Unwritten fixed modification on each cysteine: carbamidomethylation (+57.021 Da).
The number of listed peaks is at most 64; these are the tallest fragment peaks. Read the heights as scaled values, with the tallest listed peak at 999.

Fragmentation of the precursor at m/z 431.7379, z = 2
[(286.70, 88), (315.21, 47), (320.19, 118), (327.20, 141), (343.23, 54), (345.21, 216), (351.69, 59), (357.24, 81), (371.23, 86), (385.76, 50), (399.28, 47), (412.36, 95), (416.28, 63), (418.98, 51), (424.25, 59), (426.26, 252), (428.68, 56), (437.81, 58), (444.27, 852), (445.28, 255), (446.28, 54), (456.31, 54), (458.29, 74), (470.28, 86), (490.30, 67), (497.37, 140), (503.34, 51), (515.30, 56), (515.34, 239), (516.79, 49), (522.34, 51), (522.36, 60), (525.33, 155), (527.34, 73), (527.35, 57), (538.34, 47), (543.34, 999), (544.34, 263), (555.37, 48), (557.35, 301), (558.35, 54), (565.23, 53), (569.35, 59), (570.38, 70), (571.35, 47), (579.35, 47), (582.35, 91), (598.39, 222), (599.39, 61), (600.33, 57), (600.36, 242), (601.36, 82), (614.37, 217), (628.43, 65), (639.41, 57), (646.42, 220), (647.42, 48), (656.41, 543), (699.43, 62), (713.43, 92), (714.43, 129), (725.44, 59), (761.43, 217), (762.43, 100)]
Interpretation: TDKVVIGM
Estimated probability: 99%
Molecular formula: C37H67N9O12S | Explained intensity: 56% | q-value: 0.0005 | Species: Homo sapiens | Peptide ends: one end was not made by the enzyme
Assigned peaks:
y3 320.19
y6 646.42
y7 761.43
b3 345.21
b4 444.27
b5 543.34
b6 656.41
b7 713.43
b3-H2O 327.20
b4-H2O 426.26
b5-H2O 525.33
b6-NH3 639.41
a4 416.28
a5 515.34
b4 iso1 445.28
b5 iso1 544.34
y6 iso1 647.42
y7 iso1 762.43

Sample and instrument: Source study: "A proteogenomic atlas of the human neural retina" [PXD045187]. The specimen is from Homo sapiens. Sample conditions: material: neural retina; clinical group: healthy (no visual impairment). Digestion protease: chymotrypsin. Instrument for these spectra: timsTOF Pro 2. Fragment masses are of low resolution, good to about 0.5 m/z.